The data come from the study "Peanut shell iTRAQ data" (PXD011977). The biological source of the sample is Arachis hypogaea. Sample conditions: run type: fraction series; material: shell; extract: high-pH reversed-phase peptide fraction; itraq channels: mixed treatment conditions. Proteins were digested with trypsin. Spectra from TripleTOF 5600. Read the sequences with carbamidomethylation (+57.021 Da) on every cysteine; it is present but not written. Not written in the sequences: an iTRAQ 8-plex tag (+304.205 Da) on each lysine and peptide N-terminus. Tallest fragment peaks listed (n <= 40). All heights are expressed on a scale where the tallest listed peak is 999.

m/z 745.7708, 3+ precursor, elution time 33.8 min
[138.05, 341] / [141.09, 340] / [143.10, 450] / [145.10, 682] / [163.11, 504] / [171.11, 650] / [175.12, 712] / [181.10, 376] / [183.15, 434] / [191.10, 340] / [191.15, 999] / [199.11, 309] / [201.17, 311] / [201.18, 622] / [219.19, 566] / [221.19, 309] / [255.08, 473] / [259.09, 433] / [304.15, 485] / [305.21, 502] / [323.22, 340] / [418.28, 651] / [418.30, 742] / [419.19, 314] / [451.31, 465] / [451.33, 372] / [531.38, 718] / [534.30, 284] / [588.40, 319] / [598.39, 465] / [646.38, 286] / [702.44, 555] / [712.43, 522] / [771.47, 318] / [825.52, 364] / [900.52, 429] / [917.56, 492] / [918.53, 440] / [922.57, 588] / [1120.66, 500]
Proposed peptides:
1) ILGNSQPTPTPLNFK | 0.99
PTMs: only the fixed ones | Molecular formula: C88[13C]14H167N25[15N]2O28 | Calculated mass: 2234.2884 Da | Intensity explained: 29% | Cleavages seen: 9 of 14 | Source protein: NAD(+) diphosphatase (Ahy_B10g100660, A0A444WXE9) | Location: 90-104 | Taxon: Arachis hypogaea | Stretches of unproven order: S5-T8, P9-T10, F14-K15
Interpreted peaks: 418.30 b1, 531.38 b2, 588.40 b3, 598.39 y2, 702.44 b4, 712.43 y3, 771.47 b5-H2O, 825.52 y4, 900.52 b6-NH3, 922.57 y5, 1120.66 y7